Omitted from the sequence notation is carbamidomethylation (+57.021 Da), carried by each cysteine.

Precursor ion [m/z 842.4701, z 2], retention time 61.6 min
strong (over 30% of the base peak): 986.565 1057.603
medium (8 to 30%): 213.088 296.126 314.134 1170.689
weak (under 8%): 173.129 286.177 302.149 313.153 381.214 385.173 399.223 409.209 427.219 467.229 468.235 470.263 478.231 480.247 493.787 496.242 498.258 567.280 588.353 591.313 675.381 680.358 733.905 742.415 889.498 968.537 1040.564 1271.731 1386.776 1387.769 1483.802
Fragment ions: y(6) 588.353 | y(7) 675.381 | y(9) 889.498 | y(10) 986.565 | y(10)++ 493.787 | y(11) 1057.603 | y(12) 1170.689 | y(13) 1271.731 | y(14) 1386.776 | y(15) 1483.802 | y(15)++ 742.415 | y(10)-H2O 968.537 | y(11)-NH3 1040.564 | y(15)-NH3++ 733.905 | b(5)-H2O 496.242 | b(7)-H2O 680.358 | a(2) 173.129 | int. PD 213.088 | int. TIA 286.177 | int. PDT-H2O 296.126 | int. PDT 314.134 | int. PTLS 399.223 | int. LPDT 427.219 | int. PDTIA 498.258 | y(14) M+1 1387.769
Leading candidate: SLPDTIAPTLSGALTAR
P(correct): 99%
Intensity explained: 86% | Bonds covered: 9 of 16 | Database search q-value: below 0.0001 | Taxon: Brucella abortus | Measured neutral mass: 1682.926 Da

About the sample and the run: Organism of origin: Brucella abortus. Proteolysis: trypsin. Run on Q Exactive.